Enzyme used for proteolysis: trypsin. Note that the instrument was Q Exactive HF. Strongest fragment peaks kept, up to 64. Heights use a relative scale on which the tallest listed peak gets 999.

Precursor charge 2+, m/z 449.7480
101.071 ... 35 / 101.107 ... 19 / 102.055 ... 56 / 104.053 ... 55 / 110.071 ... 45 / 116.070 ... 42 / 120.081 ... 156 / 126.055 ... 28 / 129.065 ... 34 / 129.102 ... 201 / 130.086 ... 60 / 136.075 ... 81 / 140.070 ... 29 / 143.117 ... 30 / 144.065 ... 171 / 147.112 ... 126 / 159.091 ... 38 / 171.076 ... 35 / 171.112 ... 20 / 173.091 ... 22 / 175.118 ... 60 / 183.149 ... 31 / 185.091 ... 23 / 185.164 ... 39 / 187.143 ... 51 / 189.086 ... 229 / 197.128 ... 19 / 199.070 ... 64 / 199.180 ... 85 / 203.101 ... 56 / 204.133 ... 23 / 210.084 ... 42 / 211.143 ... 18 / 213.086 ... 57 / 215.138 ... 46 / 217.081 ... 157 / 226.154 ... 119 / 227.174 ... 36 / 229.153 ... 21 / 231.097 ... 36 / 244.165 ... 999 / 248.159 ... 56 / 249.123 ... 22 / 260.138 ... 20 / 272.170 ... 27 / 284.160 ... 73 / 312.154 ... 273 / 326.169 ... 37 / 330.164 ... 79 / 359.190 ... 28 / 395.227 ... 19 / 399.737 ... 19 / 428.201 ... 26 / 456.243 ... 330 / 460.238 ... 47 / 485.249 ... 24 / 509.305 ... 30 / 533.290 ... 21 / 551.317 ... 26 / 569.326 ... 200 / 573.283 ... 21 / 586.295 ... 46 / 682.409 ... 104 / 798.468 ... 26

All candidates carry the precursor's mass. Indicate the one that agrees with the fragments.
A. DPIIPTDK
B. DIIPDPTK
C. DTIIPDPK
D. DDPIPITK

C fits best. Matched b and y ions per candidate: 4 for A, 3 for B, 8 for C and 2 for D.

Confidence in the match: 99%
Labelled peaks: y2 244.165 | y4 456.243 | b3-H2O 312.154 | a2 189.086 | y1-H2O 129.102 | y5 569.326 | b2 217.081 | y1 147.112 | y2-H2O 226.154 | y6 682.409 | internal-II-CO 199.180 | b3 330.164 | b2-H2O 199.070 | y1-NH3 130.086 | internal-PD 213.086 | internal-TI-CO 187.143 | internal-TI 215.138 | internal-IPD 326.169 | internal-II 227.174 | internal-IP-CO 183.149 | y3 359.190 | y5-H2O 551.317 | internal-PD-CO 185.091 | internal-TI-H2O 197.128 | K immonium 101.107 | internal-IP 211.143